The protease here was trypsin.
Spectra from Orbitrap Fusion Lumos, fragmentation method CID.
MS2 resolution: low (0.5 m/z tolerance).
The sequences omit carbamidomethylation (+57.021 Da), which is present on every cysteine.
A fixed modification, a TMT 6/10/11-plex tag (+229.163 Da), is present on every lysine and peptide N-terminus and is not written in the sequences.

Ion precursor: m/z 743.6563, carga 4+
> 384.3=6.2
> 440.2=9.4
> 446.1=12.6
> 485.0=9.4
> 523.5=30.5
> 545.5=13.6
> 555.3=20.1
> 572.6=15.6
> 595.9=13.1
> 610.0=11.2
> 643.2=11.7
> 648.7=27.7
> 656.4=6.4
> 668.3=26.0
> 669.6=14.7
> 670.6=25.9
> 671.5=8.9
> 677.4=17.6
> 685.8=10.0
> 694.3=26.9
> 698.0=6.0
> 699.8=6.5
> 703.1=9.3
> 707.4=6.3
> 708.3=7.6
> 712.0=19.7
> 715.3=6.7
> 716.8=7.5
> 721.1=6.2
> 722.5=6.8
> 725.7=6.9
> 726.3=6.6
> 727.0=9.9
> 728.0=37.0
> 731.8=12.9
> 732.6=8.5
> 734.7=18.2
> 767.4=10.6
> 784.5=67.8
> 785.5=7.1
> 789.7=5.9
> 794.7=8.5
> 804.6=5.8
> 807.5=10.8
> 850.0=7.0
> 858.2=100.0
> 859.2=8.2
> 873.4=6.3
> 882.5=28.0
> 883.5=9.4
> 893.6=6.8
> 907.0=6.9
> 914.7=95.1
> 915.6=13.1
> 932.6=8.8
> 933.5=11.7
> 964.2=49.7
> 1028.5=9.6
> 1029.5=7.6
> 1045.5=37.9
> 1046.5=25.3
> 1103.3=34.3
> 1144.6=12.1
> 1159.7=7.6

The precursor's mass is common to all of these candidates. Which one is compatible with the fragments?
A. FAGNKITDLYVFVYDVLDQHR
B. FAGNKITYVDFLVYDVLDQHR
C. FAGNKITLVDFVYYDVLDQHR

Option B. Tally of matched b and y ions: 17 for A, 22 for B and 15 for C.

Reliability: 0.99
Annotation: 384.3 y6^2+ | 440.2 y3 | 523.5 y8^2+ | 545.5 b6^2+ | 555.3 y4 | 595.9 b7^2+ | 668.3 y5 | 677.4 b8^2+ | 703.1 y11^2+ | 727.0 b9^2+ | 767.4 y6 | 784.5 b10^2+ | 858.2 b11^2+ | 882.5 y7 | 883.5 y7 13C | 914.7 b12^2+ | 964.2 b13^2+ | 1028.5 y8-NH3 | 1029.5 y8-NH3 13C | 1045.5 y8 | 1046.5 y8 13C | 1103.3 b15^2+ | 1144.6 y9